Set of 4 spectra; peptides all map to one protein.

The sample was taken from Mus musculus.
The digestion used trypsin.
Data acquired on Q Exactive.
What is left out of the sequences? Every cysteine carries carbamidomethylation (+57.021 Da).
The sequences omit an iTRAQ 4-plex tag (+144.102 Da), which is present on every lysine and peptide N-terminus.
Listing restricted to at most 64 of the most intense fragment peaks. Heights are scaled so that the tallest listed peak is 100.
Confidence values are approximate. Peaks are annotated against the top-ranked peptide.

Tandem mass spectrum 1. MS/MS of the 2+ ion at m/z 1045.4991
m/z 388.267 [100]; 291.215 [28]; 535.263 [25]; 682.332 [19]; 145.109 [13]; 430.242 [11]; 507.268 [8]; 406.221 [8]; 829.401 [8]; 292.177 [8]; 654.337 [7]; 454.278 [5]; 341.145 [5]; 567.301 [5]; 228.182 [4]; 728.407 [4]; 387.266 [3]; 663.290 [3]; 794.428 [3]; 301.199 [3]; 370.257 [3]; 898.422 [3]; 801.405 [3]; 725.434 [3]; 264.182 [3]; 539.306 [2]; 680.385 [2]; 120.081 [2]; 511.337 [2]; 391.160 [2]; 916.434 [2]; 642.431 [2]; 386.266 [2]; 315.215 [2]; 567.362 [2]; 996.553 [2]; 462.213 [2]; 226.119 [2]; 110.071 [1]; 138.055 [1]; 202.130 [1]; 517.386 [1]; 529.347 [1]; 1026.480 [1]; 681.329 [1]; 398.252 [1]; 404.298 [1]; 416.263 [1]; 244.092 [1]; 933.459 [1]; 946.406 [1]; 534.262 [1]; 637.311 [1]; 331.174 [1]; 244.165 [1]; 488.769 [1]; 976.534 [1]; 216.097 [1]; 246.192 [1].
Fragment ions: 291.215: y1, 388.267: y2, 728.407: y6, 292.177: b1, 406.221: b2, 535.263: b3, 682.332: b4, 829.401: b5, 916.434: b6, 370.257: y2-H2O, 898.422: b6-H2O, 1026.480: b7-H2O, 264.182: a1, 507.268: a3, 654.337: a4, 801.405: a5, 216.097: int. SQ, 226.119: int. APG, 244.092: int. NE, 341.145: int. PGAD, 391.160: int. NEF, 120.081: imm F, 145.109: tag ion
Best candidate: FNEFFSQSCAPGADPK
Est. probability: 0.99

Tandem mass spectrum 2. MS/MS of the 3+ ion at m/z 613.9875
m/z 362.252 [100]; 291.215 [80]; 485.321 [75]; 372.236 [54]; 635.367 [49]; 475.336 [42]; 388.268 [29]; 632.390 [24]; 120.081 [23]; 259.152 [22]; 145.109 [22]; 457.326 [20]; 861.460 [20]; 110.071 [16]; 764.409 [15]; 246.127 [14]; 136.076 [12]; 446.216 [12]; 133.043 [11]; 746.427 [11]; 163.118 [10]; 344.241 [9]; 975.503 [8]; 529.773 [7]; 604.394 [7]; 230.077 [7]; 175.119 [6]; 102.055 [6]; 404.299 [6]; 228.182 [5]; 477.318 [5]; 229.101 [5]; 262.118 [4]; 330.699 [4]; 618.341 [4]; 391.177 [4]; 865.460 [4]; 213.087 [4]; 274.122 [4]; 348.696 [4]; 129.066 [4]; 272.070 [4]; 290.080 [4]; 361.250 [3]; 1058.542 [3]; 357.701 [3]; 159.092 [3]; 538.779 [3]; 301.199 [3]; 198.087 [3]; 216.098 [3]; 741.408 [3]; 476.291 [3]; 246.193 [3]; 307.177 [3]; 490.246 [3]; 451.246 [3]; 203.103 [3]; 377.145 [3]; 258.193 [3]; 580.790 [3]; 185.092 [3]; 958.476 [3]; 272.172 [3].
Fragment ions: 291.215: y1, 362.252: y2, 475.336: y3, 635.367: y4, 764.409: y5, 865.460: y6, 490.246: y11^3, 259.152: b1, 372.236: b2, 485.321: b3, 632.390: b4, 746.427: b5, 861.460: b6, 975.503: b7, 618.341: y4-NH3, 958.476: b7-NH3, 1058.542: b8-H2O, 344.241: a2, 457.326: a3, 604.394: a4, 198.087: int. NT-H2O, 216.098: int. NT, 230.077: int. ND, 246.127: int. CL-CO, 262.118: int. FN, 272.070: int. EC-H2O, 274.122: int. CL, 290.080: int. EC, 377.145: int. FND, 102.055: imm E, 120.081: imm F, 133.043: imm C(cam), 145.109: tag ion
Best candidate: NLLFNDNTECLAK
Est. probability: 0.99

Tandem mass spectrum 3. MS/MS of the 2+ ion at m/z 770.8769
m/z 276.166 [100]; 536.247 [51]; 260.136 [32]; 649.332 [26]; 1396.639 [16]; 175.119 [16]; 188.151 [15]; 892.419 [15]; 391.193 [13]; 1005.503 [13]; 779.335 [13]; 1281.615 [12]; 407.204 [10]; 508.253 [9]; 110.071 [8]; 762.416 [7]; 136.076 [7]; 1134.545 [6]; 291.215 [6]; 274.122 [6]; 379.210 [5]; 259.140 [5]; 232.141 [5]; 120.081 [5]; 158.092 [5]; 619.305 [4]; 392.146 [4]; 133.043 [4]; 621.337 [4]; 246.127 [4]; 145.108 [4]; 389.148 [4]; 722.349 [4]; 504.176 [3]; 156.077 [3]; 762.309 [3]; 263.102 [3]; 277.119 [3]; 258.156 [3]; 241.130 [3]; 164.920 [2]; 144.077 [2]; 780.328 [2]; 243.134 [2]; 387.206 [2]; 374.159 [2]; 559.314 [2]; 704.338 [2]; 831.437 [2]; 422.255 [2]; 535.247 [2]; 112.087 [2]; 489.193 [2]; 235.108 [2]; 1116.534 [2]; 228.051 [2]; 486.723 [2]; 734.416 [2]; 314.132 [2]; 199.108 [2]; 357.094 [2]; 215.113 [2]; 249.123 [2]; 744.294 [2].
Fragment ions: 175.119: y1, 276.166: y2, 391.193: y3, 619.305: y5, 779.335: y6, 892.419: y7, 1005.503: y8, 1134.545: y9, 1281.615: y10, 260.136: b1, 407.204: b2, 536.247: b3, 649.332: b4, 762.416: b5, 158.092: y1-NH3, 258.156: y2-H2O, 259.140: y2-NH3, 489.193: y4-NH3, 762.309: y6-NH3, 1116.534: y9-H2O, 232.141: a1, 379.210: a2, 508.253: a3, 621.337: a4, 734.416: a5, 243.134: int. EL, 246.127: int. LC-CO, 249.123: int. FE-CO, 274.122: int. LC, 277.119: int. FE, 387.206: int. LLC, 389.148: int. CLD, 504.176: int. CLDD, 112.087: imm R-NH3, 120.081: imm F, 133.043: imm C(cam), 145.108: tag ion
Best candidate: DFELLCLDDTR
Est. probability: 0.99

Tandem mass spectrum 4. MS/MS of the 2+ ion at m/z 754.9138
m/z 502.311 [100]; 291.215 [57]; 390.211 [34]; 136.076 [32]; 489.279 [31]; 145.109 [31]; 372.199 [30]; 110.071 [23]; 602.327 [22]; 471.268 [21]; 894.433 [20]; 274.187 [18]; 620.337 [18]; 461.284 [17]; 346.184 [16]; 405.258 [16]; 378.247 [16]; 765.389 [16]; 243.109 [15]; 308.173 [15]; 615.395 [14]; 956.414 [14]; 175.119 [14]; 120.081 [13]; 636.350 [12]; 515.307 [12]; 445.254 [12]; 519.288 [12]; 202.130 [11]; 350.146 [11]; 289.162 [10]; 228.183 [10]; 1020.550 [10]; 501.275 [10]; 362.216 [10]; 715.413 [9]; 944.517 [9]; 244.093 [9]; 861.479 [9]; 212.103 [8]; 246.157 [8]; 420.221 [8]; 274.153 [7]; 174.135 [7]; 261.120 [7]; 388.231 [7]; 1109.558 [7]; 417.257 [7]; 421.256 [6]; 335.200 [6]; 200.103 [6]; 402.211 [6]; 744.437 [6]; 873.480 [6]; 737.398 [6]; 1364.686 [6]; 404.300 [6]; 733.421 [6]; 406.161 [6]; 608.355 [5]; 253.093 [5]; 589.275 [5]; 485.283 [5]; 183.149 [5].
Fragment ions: 291.215: y1, 405.258: y2, 502.311: y3, 615.395: y4, 744.437: y5, 873.480: y6, 1020.550: y7, 202.130: b1, 289.162: b2, 390.211: b3, 489.279: b4, 636.350: b5, 765.389: b6, 894.433: b7, 274.187: y1-NH3, 388.231: y2-NH3, 485.283: y3-NH3, 602.327: y9-NH3^2, 372.199: b3-H2O, 471.268: b4-H2O, 174.135: a1, 362.216: a3, 461.284: a4, 608.355: a5, 737.398: a6, 212.103: int. PN, 406.161: int. FEE, 120.081: imm F, 145.109: tag ion
Best candidate: GSTVFEELPNK
Est. probability: 0.99

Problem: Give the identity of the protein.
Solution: Lactotransferrin (Ltf, P08071).

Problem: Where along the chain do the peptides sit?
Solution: GSTVFEELPNK (229-239), FNEFFSQSCAPGADPK (501-516), DFELLCLDDTR (586-596), NLLFNDNTECLAK (656-668).

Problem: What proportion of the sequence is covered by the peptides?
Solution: 7% of the protein: 51 of 707 residues.